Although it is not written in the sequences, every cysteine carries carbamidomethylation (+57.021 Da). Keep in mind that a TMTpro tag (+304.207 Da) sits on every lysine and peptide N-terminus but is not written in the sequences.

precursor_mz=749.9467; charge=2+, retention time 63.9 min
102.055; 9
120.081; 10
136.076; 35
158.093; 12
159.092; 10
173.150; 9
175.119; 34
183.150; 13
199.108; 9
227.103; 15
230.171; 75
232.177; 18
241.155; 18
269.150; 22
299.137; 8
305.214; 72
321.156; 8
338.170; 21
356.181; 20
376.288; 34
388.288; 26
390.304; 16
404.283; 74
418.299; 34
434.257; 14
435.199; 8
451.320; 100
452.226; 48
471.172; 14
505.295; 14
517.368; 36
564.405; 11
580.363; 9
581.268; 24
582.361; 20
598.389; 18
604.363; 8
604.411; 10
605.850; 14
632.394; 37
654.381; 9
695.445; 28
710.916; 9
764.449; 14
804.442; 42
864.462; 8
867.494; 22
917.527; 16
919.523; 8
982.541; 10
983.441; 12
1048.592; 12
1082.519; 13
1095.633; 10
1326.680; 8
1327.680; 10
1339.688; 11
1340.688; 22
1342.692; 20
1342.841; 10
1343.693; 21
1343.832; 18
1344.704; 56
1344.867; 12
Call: VIDGDLMK [very high, 99%]
Theoretical neutral mass: 1497.8722 Da; Precursor mass error: +4.4 ppm; Bond coverage: 6 of 7; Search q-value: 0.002; Stretches of unproven order: G4-D5
Ions assigned:
- 451.320: y1
- 582.361: y2
- 695.445: y3
- 867.494: y5
- 404.283: b1
- 517.368: b2
- 632.394: b3
- 804.442: b5
- 917.527: b6
- 376.288: a1
- 305.214: whole tag

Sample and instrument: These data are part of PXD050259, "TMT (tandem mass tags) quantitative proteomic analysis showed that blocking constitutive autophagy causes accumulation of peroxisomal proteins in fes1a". Sample species: Arabidopsis thaliana. Protease used: trypsin. Acquisition details: instrument Q Exactive HF, fragmentation HCD.